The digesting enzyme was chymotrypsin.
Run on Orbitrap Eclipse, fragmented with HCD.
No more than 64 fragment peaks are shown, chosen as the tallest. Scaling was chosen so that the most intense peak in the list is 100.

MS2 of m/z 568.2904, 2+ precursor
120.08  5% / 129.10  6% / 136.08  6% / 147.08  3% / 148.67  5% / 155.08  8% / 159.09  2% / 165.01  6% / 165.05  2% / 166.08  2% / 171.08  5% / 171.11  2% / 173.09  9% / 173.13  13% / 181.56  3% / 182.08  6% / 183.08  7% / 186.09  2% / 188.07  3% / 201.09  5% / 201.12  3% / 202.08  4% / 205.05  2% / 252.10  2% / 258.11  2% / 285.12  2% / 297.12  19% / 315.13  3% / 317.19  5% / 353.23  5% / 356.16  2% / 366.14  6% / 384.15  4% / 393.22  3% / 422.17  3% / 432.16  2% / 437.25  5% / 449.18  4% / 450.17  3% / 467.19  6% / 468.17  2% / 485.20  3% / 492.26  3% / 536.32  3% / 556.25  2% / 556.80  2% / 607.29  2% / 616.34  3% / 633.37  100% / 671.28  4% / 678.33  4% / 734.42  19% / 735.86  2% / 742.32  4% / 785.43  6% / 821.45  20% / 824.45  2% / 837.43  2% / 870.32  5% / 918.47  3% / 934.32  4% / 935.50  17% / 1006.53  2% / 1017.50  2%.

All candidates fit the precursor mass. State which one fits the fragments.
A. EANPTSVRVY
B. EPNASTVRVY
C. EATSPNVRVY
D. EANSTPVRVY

D (EANSTPVRVY).

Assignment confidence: firm
Assignments: y1 at 182.08 | y3 at 437.25 | y4 at 536.32 | y5 at 633.37 | y5^2 at 317.19 | y6 at 734.42 | y7 at 821.45 | y8 at 935.50 | y9 at 1006.53 | b2 at 201.09 | b3 at 315.13 | y5-NH3 at 616.34 | y8-NH3 at 918.47 | b2-H2O at 183.08 | b3-H2O at 297.12 | b4-H2O at 384.15 | b5-H2O at 485.20 | a2 at 173.09 | internal AN at 186.09 | internal NS at 202.08 | internal PVR at 353.23 | imm Y at 136.08